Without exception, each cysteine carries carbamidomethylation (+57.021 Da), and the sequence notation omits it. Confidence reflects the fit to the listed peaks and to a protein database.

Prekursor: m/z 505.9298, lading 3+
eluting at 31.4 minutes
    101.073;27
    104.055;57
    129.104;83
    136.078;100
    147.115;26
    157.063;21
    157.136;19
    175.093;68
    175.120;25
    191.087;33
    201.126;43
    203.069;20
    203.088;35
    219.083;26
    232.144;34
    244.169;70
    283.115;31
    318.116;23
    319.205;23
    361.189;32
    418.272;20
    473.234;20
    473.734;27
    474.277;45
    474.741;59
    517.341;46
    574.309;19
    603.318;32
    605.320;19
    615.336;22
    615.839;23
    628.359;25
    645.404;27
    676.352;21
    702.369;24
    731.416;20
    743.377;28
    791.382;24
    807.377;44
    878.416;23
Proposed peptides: unknown
Observed mass: 1514.768 Da

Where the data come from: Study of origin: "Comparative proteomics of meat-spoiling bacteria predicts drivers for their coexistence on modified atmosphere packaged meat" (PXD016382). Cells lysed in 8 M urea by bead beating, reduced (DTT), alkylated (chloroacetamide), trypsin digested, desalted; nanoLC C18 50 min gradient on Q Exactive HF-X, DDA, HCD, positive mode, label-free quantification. Protein cleavage by trypsin. Instrument used: Q Exactive HF-X. Fragmentation used: HCD.